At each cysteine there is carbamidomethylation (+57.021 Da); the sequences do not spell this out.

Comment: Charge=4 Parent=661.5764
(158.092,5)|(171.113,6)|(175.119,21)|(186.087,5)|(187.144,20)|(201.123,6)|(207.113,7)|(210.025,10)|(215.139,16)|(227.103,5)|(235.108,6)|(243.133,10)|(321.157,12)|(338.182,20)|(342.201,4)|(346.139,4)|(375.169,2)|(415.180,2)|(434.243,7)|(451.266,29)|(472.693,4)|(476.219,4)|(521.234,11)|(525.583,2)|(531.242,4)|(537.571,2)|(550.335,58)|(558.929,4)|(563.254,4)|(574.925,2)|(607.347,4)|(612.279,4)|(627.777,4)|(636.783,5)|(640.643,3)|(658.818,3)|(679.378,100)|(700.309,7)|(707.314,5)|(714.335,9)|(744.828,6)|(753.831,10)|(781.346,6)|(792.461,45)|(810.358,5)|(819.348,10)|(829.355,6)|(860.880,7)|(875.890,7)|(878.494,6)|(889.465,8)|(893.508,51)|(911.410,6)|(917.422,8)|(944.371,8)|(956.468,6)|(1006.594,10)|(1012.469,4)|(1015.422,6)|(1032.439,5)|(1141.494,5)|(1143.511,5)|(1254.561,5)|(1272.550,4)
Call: MDKTSHEDAKESFMLTIEVLYR (prob. 99%)
Formula: C115H183N29O38S2
Calculated monoisotopic mass: 2642.2720 Da
Bond coverage: 18 of 21
Precursor neutral mass: 2642.276 Da
Residues the ladder does not order: M1-K3, S12-F13
Marked peaks: 175.119 (y1); 338.182 (y2); 451.266 (y3); 550.335 (y4); 679.378 (y5); 792.461 (y6); 893.508 (y7); 1006.594 (y8); 375.169 (b3); 476.219 (b4); 563.254 (b5); 700.309 (b6); 829.355 (b7); 415.180 (b7++); 944.371 (b8); 472.693 (b8++); 1015.422 (b9); 1143.511 (b10); 1272.550 (b11); 636.783 (b11++); 753.831 (b13++); 819.348 (b14++); 875.890 (b15++); 158.092 (y1-NH3); 321.157 (y2-NH3); 434.243 (y3-NH3); 627.777 (b11-H2O++); 744.828 (b13-H2O++); 187.144 (int LT-CO); 207.113 (int SF-CO); 215.139 (int LT); 235.108 (int SF); 243.133 (int IE); 342.201 (int IEV)

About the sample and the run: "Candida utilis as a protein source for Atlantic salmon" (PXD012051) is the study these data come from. Species: Salmo salar. Experimental condition: material: blood plasma. Protease: trypsin. The data come from Q Exactive.